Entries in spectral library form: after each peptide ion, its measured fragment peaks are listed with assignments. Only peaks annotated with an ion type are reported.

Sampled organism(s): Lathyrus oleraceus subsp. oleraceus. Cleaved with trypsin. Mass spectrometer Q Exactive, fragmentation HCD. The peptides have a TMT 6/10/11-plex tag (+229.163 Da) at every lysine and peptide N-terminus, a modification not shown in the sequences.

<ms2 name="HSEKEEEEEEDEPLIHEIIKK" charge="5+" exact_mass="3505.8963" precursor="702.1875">
<MZ>110.072 183.149 211.144 230.170 239.114 241.082 249.098 251.150 259.093 267.109 362.183 367.228 367.270 376.275 380.193 400.221 409.273 423.814 443.235 470.785 480.354 529.266 535.308 544.877 583.305 599.828 610.619 613.405 664.348 669.946 728.869 733.532 775.017 793.390 846.620 857.913 915.425 979.947</MZ>
<ab>66 17 19 100 6 8 7 11 6 22 7 13 8 26 12 6 36 22 8 11 59 6 12 69 8 19 8 85 19 31 33 10 12 30 7 11 88 38</ab>
<ion>"immonium H" "internal PL-CO" "internal PL" "whole tag" "internal HE-CO" "internal EE-H2O" "internal HE-H2O" "internal IH" "internal EE" "internal HE" "internal IHE-H2O" "b(1)" "y(2) 2+" "y(1)" "internal IHE" "b(6) 3+" "y(6) 3+" "y(3) 2+" "b(7) 3+" "b(4) 2+" "y(4) 2+" "b(9) 3+" "b(5) 2+" "y(5) 2+" "b(3)" "b(6) 2+" "b(11) 3+" "y(6) 2+" "b(7) 2+" "y(7) 2+" "b(8) 2+" "y(2)" "y(9) 2+" "b(9) 2+" "y(3)" "b(10) 2+" "b(11) 2+" "b(12) 2+"</ion>
</ms2>
Chance of being right: 99%

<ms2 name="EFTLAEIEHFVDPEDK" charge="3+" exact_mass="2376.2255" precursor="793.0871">
<MZ>110.071 120.081 201.087 230.170 243.134 249.098 257.139 267.108 285.135 331.217 359.213 376.275 473.294 491.302 499.231 506.279 579.333 589.319 607.327 620.346 692.418 702.402 717.397 720.413 791.449 832.426 892.497 920.491 1033.576 1162.617</MZ>
<ab>100 14 4 61 7 8 14 14 11 8 19 50 3 14 5 15 6 8 25 7 8 9 83 40 32 10 9 61 20 26</ab>
<ion>"immonium H" "immonium F" "internal AE" "whole tag" "internal EI" "internal EH-H2O" "internal HF-CO" "internal EH" "internal HF" "a(1)" "b(1)" "y(1)" "y(2)-H2O" "y(2)" "internal HFVD" "b(2)" "a(3)" "b(3)-H2O" "b(3)" "y(3)" "a(4)" "b(4)-H2O" "y(4)" "b(4)" "b(5)" "y(5)" "a(6)" "b(6)" "b(7)" "b(8)"</ion>
</ms2>
Chance of being right: 99%